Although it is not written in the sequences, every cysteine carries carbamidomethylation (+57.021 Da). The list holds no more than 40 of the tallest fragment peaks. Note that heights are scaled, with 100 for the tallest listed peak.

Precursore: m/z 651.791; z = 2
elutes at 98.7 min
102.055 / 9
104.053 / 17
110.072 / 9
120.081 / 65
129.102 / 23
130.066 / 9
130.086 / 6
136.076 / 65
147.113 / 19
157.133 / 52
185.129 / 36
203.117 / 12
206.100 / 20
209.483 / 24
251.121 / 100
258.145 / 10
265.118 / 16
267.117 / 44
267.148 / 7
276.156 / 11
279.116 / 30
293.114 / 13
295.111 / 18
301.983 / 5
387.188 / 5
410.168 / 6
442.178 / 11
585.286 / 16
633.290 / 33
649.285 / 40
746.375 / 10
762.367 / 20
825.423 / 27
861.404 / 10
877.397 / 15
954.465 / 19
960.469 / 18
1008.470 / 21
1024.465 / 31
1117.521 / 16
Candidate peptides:
1) MFFDLPM[Oxidation]EEK (toss-up)
2) M[Oxidation]FFDLPMEEK (toss-up)
Too few site-determining ions to place the modification firmly.
Neutral mass: 1301.567 Da
Peak annotations, taking the likeliest candidate:
102.055 → immonium E
104.053 → immonium M
120.081 → immonium F
129.102 → y1-H2O
130.086 → y1-NH3
147.113 → y1
251.121 → a2
258.145 → y2-H2O
276.156 → y2
279.116 → b2
387.188 → y3-H2O
410.168 → internal FFD
585.286 → y5-CH4SO
649.285 → y5
762.367 → y6
877.397 → y7
960.469 → y8-CH4SO
1024.465 → y8

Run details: Taxon: Arabidopsis thaliana. Sample details: strain: Columbia-0; genotype: wild type. The sample was digested using trypsin. Fragmentation: HCD; instrument: Q Exactive HF.